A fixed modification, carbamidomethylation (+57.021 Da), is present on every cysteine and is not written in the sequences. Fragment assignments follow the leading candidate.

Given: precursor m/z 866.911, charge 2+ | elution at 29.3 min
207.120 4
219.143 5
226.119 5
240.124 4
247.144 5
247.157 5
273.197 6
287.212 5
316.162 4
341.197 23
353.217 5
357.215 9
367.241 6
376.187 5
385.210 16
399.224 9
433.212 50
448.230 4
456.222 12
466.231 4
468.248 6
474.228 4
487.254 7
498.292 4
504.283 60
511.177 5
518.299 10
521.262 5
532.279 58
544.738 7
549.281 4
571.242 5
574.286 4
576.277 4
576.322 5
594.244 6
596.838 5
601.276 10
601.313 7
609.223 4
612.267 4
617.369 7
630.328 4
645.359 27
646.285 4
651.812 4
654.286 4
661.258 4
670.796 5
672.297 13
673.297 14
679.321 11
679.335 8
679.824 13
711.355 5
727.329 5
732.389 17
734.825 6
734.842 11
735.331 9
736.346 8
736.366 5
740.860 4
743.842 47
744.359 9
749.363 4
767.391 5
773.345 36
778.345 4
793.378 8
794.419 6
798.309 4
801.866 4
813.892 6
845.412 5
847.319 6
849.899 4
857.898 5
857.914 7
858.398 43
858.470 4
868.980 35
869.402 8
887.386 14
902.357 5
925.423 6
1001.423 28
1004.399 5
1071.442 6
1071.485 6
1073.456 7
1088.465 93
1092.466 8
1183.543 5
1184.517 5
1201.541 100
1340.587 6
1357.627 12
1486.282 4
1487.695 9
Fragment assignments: {"341.197": "y3", "456.222": "y4", "571.242": "y5", "672.297": "y6", "773.345": "y7", "887.386": "y8", "1001.423": "y9", "1088.465": "y10", "544.738": "y10++", "1201.541": "y11", "601.276": "y11++", "1357.627": "y13", "679.321": "y13++", "743.842": "y14++", "793.378": "y15++", "247.144": "b2", "376.187": "b3", "433.212": "b4", "532.279": "b5", "645.359": "b6", "732.389": "b7", "654.286": "y6-H2O", "1071.442": "y10-NH3", "1183.543": "y11-H2O", "1184.517": "y11-NH3", "1340.587": "y13-NH3", "670.796": "y13-NH3++", "734.842": "y14-H2O++", "735.331": "y14-NH3++", "504.283": "a5", "617.369": "a6", "857.898": "prec-H2O++", "858.398": "prec-NH3++", "357.215": "internal-GVIS", "385.210": "internal-VEGV", "399.224": "internal-EGVI", "679.824": "y13++ M+1"}
Hits: {"FVEGVISNNTTDDHGK": "99%"}
Modified residues: none | Formula: C73H113N21O28 | Theoretical neutral mass: 1731.8064 Da | Explained intensity: 68% | Backbone bonds with an ion: 13 of 15 | Order not shown by the fragments: H14-K16

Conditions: Sample organism: Adineta vaga. Protease used: trypsin. Spectra were acquired on timsTOF Pro.